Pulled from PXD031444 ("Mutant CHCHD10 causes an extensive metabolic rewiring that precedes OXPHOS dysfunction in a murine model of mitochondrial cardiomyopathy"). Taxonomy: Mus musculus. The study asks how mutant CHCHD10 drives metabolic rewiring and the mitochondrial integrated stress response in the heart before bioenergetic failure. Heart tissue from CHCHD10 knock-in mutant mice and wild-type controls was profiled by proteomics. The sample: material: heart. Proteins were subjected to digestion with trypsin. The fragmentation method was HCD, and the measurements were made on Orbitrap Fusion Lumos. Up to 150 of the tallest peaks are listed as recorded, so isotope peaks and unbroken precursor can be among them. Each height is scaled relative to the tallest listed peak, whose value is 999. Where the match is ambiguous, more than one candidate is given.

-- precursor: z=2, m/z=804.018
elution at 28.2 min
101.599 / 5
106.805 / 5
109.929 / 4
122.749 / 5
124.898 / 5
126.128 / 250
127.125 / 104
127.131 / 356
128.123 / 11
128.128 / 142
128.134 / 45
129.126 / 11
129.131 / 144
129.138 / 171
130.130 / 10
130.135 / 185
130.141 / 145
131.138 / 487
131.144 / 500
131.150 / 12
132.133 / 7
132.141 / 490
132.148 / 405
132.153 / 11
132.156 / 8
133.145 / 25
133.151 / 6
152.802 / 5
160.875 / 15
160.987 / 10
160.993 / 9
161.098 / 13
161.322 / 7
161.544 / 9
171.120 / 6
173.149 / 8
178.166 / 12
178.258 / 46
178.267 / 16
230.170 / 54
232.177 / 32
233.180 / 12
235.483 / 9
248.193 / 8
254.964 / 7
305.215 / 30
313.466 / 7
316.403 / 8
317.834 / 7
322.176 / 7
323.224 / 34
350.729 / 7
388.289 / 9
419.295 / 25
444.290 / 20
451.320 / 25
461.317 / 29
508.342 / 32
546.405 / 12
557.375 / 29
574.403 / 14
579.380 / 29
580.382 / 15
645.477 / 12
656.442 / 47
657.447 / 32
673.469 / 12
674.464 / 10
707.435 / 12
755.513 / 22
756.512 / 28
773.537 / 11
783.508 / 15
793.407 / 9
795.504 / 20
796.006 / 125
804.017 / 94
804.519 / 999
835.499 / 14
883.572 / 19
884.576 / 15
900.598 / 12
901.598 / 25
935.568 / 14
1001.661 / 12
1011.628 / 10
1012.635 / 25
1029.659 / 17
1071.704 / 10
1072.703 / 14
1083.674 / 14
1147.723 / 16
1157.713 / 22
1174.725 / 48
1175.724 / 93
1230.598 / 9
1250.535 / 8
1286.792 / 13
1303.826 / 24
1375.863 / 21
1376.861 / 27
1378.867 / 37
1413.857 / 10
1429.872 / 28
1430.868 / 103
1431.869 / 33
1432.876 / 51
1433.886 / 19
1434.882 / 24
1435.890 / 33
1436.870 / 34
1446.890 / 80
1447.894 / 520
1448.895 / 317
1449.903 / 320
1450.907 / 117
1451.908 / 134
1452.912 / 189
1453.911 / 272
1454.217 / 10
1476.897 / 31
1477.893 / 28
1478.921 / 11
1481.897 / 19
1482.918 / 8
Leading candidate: (+304.21)-RLVVQQAGK(+304.21)
ID confidence: high
Other possibilities: none in contention
Modifications: a TMTpro tag on the N-terminus and a TMTpro tag on K9
Explained intensity: 48%
Protein match: Obscurin (Obscn, A2AAJ9)
Observed mass: 1606.021 Da
Residues the ladder does not order: none
Peak annotations: 451.320 y1; 508.342 y2; 579.380 y3; 707.435 y4; 835.499 y5; 461.317 b1; 574.403 b2; 673.469 b3; 900.598 b5; 557.375 b2-NH3; 656.442 b3-NH3; 755.513 b4-NH3; 883.572 b5-NH3; 1011.628 b6-NH3; 546.405 a2; 645.477 a3; 795.504 precursor-NH3++; 804.017 precursor++; 305.215 tag ion; 126.128 tag reporter; 127.125 tag reporter; 127.131 tag reporter; 128.123 tag reporter; 128.128 tag reporter; 128.134 tag reporter; 129.126 tag reporter; 129.131 tag reporter; 129.138 tag reporter; 130.130 tag reporter; 130.135 tag reporter; 130.141 tag reporter; 131.138 tag reporter; 131.144 tag reporter; 131.150 tag reporter; 132.133 tag reporter; 132.141 tag reporter; 132.148 tag reporter; 132.153 tag reporter; 133.145 tag reporter; 133.151 tag reporter; 580.382 y3 isotope; 657.447 b3-NH3 isotope; 884.576 b5-NH3 isotope